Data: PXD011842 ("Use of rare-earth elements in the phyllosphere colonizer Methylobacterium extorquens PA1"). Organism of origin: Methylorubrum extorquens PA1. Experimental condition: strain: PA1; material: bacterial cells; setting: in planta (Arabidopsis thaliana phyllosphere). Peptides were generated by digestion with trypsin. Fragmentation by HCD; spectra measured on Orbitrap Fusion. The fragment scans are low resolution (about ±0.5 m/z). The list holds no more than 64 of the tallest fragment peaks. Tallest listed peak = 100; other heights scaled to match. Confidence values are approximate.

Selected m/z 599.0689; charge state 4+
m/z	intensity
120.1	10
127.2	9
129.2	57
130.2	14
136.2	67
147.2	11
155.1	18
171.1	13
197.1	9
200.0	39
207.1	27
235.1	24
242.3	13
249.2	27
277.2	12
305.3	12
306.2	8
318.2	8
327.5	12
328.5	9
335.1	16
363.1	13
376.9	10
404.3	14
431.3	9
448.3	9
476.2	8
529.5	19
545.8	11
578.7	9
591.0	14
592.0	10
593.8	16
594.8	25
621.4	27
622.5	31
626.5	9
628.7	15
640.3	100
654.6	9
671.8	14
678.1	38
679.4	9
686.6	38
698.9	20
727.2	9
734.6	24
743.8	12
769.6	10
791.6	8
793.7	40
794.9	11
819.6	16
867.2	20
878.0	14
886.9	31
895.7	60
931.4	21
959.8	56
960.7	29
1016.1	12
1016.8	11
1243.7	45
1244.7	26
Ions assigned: 147.2 y1 +K | 404.3 y4 +GSL | 654.6 y6 +HI | 769.6 y7 +D | 1243.7 y11 | 622.5 y11^2 | 686.6 y12^2 +K | 793.7 y14^2 +TI | 529.5 y14^3 | 867.2 y15^2 +F | 578.7 y15^3 | 895.7 y16^2 +G | 931.4 y17^2 +A | 959.8 y18^2 +G | 640.3 y18^3 | 1016.1 y19^2 +L | 678.1 y19^3 | 129.2 b2 +GA | 200.0 b3 +A | 363.1 b4 +Y | 476.2 b5 +L | 626.5 b18^3 | 242.3 y2-H2O | 791.6 b9-NH3 | 448.3 a5 | 594.8 parent-H2O^4 | 120.1 Imm-F | 136.2 Imm-Y | 1244.7 y11 isotope
Shortlist:
  GAAYLGAGFTIKPTFEDHIGSLK: 0.99
Modifications: none; Elemental formula: C111H169N27O32; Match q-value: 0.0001; Observed mass: 2392.246 Da; Residues whose order the peaks leave open: G1-A2, T10-I11, P13-E16, G20-L22